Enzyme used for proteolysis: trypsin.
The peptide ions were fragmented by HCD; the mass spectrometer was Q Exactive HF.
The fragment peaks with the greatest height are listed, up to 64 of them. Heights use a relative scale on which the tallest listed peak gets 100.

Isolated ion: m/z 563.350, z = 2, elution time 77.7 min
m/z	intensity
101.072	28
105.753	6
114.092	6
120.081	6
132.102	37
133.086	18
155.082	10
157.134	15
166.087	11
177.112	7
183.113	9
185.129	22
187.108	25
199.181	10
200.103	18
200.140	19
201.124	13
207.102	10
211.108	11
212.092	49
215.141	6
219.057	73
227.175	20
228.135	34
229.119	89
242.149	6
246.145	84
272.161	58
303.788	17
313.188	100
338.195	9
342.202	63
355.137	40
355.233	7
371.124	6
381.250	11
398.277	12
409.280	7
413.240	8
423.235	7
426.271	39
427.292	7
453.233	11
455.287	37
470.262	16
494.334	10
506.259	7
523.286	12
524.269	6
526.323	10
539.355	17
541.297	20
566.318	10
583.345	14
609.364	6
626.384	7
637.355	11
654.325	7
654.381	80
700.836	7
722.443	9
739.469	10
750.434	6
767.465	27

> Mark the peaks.
| m/z | ion |
|---|---|
| 132.10 | y1 +L |
| 246.15 | y2 +N |
| 185.13 | b2 +IA |
| 313.19 | b3 +Q |
| 426.27 | b4 +I |
| 539.36 | b5 +L |
| 654.38 | b6 +D |
| 767.47 | b7 +L |
| 114.09 | y1-18 |
| 228.14 | y2-18 |
| 229.12 | y2-17 |
| 342.20 | y3-17 |
| 455.29 | y4-17 |
| 637.36 | b6-17 |
| 750.43 | b7-17 |
| 157.13 | a2 |
| 398.28 | a4 |
| 626.38 | a6 |
| 739.47 | a7 |
| 199.18 | int IL-28 |
| 200.10 | int AQ |
| 227.18 | int IL |
| 242.15 | int QI |
| 355.23 | int QIL |
| 470.26 | int QILD |
| 101.07 | Q immonium |

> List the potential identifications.
IAQILDLINL 0.99

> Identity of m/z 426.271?
m/z 426.271 is due to b4, that is, the first 4 residues (IAQI), charge 1+.

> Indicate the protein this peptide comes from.
Acidic mammalian chitinase-like (LOC116307680, A0A6P8J1N3, Actinia tenebrosa), residues 203 to 212.